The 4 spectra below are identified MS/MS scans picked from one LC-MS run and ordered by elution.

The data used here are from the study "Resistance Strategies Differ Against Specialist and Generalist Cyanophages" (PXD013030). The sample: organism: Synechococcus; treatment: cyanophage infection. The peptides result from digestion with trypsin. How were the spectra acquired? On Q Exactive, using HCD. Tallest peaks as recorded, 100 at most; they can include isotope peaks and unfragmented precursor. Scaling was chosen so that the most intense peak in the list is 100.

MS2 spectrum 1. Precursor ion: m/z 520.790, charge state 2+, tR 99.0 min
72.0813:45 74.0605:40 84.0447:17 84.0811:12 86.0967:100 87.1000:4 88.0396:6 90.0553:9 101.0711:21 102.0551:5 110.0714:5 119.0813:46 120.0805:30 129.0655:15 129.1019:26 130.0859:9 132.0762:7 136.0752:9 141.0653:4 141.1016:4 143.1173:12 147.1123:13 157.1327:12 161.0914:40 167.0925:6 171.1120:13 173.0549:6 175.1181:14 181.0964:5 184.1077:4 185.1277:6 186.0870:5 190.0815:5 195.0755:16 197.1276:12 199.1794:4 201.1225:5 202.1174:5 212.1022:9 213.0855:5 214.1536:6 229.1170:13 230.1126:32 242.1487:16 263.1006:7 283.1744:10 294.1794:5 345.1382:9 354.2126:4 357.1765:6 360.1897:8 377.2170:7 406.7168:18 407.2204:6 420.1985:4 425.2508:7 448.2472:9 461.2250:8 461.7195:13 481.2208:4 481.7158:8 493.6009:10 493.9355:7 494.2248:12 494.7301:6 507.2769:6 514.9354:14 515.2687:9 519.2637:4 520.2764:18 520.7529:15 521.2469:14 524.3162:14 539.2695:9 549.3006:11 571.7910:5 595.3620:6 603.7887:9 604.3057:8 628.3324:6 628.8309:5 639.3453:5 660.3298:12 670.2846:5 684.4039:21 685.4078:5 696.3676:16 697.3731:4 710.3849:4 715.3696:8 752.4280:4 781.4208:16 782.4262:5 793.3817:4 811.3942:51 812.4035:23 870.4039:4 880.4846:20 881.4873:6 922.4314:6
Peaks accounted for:
imm(L/I) 86.0967
imm(V) 72.0813
y(2) 161.0914
y(7) 684.4039
a(2) 101.0711
b(9) 880.4846
b(8) 781.4208
b(3) 242.1487
b(2) 129.0655
internal-PK(+57.02)AAV 524.3162
y(9)-NH3^2 448.2472
y(1) 90.0553
internal-PK(+57.02)AA 425.2508
b(9) 13C 881.4873
a(3) 214.1536
imm(D) 88.0396
b(4) 357.1765
y(7) 13C 685.4078
y(6)^2 294.1794
b(8) 13C 782.4262
b(6) 639.3453
internal-PK(+57.02)A 354.2126
b(7) 710.3849
imm(L/I) 13C 87.1000
Proposed sequence: GALDPK(+57.02)AAVAA
Probability: 0.85

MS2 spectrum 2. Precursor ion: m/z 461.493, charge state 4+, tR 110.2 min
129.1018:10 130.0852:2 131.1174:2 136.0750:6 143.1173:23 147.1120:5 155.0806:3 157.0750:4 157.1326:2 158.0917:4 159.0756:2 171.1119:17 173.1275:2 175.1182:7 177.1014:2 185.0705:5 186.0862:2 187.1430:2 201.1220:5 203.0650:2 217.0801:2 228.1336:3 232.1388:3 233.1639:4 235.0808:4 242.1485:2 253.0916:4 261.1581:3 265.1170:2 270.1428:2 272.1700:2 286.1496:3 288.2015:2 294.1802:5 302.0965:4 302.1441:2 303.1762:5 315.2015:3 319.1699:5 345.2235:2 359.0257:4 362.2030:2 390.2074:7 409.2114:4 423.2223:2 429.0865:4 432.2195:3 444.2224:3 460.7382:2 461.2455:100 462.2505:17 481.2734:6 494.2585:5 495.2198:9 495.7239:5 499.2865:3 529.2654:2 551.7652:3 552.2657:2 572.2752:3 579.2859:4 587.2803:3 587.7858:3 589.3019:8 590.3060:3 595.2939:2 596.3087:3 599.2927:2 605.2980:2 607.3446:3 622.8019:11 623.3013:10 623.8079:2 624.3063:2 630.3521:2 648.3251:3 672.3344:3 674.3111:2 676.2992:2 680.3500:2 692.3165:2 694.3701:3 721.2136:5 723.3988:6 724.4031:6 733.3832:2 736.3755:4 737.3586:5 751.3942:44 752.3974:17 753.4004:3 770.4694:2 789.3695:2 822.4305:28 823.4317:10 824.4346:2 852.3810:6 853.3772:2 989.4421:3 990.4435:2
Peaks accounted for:
y(11)^2 622.8019
y(11)^2 13C 623.3013
y(8)^2 495.2198
y(1) 175.1182
b(8)-NH3 723.3988
b(8)-NH3 13C 724.4031
b(5)-H2O 481.2734
y(7) 852.3810
y(8)^2 13C 495.7239
y(6) 737.3586
y(2) 303.1762
y(1)-NH3 158.0917
y(4) 579.2859
y(2)-NH3 286.1496
y(3) 432.2195
b(5) 499.2865
y(12)^2 672.3344
y(10)^2 587.2803
y(10)^2 13C 587.7858
y(9)^2 551.7652
y(8) 989.4421
internal-TPA 270.1428
internal-VAA 242.1485
y(7) 13C 853.3772
y(9)^2 13C 552.2657
y(11)^2 13C3 624.3063
y(8) 13C 990.4435
y(11)^2 13C2 623.8079
b(8)-NH3^2 362.2030
Proposed sequence: KTPATVAAIHDSAFEQR as its M+1 isotope
Probability: 0.99

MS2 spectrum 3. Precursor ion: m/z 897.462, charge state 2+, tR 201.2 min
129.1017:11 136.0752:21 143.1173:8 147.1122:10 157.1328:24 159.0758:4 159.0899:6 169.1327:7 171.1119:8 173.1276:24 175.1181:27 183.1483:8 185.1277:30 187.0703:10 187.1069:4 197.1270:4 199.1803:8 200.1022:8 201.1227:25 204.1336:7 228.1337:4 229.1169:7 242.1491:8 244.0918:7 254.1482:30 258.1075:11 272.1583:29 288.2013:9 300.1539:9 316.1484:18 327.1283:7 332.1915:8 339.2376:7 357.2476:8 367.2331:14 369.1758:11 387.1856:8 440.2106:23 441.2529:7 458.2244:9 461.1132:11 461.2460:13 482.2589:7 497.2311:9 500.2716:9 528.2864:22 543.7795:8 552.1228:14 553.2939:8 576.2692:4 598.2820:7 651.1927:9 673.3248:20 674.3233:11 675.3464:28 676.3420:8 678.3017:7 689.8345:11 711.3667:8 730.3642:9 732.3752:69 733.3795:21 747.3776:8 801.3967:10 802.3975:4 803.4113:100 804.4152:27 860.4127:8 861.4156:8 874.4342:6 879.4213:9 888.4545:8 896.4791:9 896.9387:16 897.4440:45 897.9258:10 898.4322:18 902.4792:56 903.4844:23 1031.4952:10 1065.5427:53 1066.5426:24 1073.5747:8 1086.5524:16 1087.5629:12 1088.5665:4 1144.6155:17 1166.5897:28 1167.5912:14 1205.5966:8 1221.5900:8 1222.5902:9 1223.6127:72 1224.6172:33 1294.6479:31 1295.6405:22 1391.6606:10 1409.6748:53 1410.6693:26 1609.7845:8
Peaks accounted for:
y(7) 803.4113
y(11) 1223.6127
y(6) 732.3752
y(8) 902.4792
y(9) 1065.5427
y(13) 1409.6748
y(11) 13C 1224.6172
y(12) 1294.6479
b(3)-H2O 254.1482
b(2) 185.1277
b(3) 272.1583
y(10) 1166.5897
y(1) 175.1181
y(7) 13C 804.4152
y(13) 13C 1410.6693
internal-LS 201.1227
a(2) 157.1328
internal-LS-CO 173.1276
y(9) 13C 1066.5426
y(8) 13C 903.4844
y(12) 13C 1295.6405
y(4) 528.2864
y(6) 13C 733.3795
imm(Y) 136.0752
internal-SID 316.1484
y(10) 13C 1167.5912
b(4)-H2O 367.2331
y(13)-H2O 1391.6606
internal-DA 187.0703
b(16)-H2O^2 801.3967
internal-IDA 300.1539
y(2) 288.2013
b(5) 500.2716
y(11)-H2O 1205.5966
b(6)-H2O 553.2939
internal-VA 171.1119
y(15) 1609.7845
internal-VA-CO 143.1173
precursor-H2O^2 888.4545
b(8)-H2O 711.3667
internal-SIDA 387.1856
internal-ID 229.1169
b(5)-H2O 482.2589
y(3) 441.2529
internal-DAG 244.0918
b(9)-H2O 874.4342
internal-VAG 228.1337
internal-GT 159.0758
Proposed sequence: ALSIDAGTYVAGFSH(+15.99)LR
Probability: 0.90

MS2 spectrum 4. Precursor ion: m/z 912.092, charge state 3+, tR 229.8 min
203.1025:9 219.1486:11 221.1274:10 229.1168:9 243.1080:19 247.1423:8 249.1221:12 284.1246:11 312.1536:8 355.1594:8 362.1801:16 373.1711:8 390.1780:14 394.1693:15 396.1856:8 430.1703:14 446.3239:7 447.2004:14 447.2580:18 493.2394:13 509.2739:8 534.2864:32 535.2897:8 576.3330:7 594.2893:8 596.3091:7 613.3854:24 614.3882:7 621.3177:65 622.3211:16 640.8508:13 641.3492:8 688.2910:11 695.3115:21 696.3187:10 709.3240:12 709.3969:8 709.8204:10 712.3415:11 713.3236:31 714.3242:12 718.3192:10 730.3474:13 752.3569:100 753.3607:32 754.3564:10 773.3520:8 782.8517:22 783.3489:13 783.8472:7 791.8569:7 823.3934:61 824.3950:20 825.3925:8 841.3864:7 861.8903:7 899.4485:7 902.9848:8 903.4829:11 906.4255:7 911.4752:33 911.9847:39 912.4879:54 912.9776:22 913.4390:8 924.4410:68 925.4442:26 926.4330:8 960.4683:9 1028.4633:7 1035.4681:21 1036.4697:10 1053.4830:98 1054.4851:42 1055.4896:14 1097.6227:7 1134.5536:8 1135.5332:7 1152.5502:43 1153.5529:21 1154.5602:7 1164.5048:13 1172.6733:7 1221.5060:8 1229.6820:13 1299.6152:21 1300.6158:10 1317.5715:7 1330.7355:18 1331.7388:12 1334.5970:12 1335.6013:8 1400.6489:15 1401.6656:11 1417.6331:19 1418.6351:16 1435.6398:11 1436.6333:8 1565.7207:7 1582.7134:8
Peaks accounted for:
y(8) 752.3569
y(11) 1053.4830
y(10) 924.4410
y(7) 621.3177
y(9) 823.3934
y(12) 1152.5502
y(11) 13C 1054.4851
y(6) 534.2864
y(8) 13C 753.3607
b(8)-NH3 713.3236
y(10) 13C 925.4442
y(13) 1299.6152
b(10) 1035.4681
y(12) 13C 1153.5529
y(9) 13C 824.3950
b(3) 243.1080
b(14)-H2O 1417.6331
y(5) 447.2580
y(7) 13C 622.3211
a(4) 362.1801
b(14)-H2O 13C 1418.6351
y(14) 1400.6489
b(5)-NH3 430.1703
b(5) 447.2004
y(11) 13C2 1055.4896
b(4) 390.1780
b(8) 730.3474
b(11) 1164.5048
internal-TF 249.1221
b(13) 1334.5970
b(8)-NH3 13C 714.3242
b(8)-H2O 712.3415
b(14) 1435.6398
internal-FV-CO 219.1486
internal-TF-CO 221.1274
y(13) 13C 1300.6158
b(10) 13C 1036.4697
internal-VE 229.1168
b(15) 1582.7134
y(6) 13C 535.2897
b(12) 1221.5060
b(13) 13C 1335.6013
y(12)-H2O 1134.5536
internal-FV 247.1423
y(9) 13C2 825.3925
b(14) 13C 1436.6333
precursor-NH3^3 906.4255
y(12)-NH3 1135.5332
y(12) 13C2 1154.5602
b(13)-NH3 1317.5715
Proposed sequence: AGNFGPSVW(+3.99)DEGLTFVETAMSSGGSVK
Probability: 0.85